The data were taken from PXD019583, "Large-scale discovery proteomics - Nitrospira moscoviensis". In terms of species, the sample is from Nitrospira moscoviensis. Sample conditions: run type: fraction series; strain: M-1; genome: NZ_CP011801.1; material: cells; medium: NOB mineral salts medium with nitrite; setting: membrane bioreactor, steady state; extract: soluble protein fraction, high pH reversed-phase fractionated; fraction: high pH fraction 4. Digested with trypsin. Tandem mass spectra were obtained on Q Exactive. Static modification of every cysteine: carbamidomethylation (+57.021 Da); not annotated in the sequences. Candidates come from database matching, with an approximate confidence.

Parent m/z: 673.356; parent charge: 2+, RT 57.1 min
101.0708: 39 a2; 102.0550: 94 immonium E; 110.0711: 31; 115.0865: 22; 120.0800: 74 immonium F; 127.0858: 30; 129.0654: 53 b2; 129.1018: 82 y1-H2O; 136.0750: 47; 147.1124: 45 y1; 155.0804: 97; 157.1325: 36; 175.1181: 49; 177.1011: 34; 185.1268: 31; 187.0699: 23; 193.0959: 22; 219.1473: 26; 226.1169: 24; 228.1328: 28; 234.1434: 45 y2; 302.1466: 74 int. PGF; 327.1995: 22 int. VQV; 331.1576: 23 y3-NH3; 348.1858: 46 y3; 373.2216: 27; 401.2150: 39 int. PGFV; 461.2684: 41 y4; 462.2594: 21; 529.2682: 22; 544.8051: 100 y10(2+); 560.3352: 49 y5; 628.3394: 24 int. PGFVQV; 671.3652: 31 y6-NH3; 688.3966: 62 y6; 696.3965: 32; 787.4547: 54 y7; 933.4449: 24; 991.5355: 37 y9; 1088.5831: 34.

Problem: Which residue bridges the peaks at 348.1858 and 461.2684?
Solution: The spacing comes out at 113.0826. That corresponds to leucine or isoleucine (L/I), residue mass 113.0841.

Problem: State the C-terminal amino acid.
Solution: K = lysine.

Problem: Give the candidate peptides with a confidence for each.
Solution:
1. AGEPGFVQVLNSK (confidence 99%)